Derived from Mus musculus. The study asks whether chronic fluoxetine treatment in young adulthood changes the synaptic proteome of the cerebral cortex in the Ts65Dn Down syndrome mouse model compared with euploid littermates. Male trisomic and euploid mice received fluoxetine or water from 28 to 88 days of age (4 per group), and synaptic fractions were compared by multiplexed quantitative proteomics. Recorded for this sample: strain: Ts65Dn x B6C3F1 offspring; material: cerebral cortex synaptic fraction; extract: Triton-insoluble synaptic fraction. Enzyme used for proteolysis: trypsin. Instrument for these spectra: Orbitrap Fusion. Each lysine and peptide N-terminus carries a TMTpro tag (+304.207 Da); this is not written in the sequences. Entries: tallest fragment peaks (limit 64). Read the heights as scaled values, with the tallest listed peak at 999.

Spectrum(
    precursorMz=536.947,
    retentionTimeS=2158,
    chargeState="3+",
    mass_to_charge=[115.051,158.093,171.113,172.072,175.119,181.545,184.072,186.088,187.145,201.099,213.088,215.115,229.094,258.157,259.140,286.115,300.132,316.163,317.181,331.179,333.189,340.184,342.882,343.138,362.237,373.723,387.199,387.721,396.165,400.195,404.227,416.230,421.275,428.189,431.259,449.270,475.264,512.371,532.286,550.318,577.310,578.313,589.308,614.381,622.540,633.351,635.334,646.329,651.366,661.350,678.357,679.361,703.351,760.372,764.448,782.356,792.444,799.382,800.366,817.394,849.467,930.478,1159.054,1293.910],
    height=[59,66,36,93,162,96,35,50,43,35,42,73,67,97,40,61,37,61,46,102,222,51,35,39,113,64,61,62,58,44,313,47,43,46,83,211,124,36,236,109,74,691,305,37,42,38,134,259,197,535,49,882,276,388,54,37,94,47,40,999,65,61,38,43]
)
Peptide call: GSETLGGGGGGAAGTR - near certain
Elemental formula: C58[13C]7H110N20[15N]2O25
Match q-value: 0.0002
Protein match: Sodium- and chloride-dependent GABA transporter 3 (Slc6a11, P31650)
Neutral mass: 1607.819 Da
Order taken from the database: G14-T15
Fragment ions: 175.119 (y1+); 333.189 (y3+); 404.227 (y4+); 475.264 (y5+); 532.286 (y6+); 589.308 (y7+); 646.329 (y8+); 703.351 (y9+); 760.372 (y10+); 817.394 (y11+); 930.478 (y12+); 362.237 (b1+); 449.270 (b2+); 578.313 (b3+); 679.361 (b4+); 792.444 (b5+); 849.467 (b6+); 158.093 (y1-NH3+); 258.157 (y2-H2O+); 259.140 (y2-NH3+); 316.163 (y3-NH3+); 387.199 (y4-NH3+); 799.382 (y11-H2O+); 800.366 (y11-NH3+); 400.195 (y11-H2O++); 431.259 (b2-H2O+); 661.350 (b4-H2O+); 421.275 (a2+); 550.318 (a3+); 651.366 (a4+); 764.448 (a5+); 115.051 (int GG); 171.113 (int LG); 172.072 (int GGG); 186.088 (int GGA); 229.094 (int GGGG)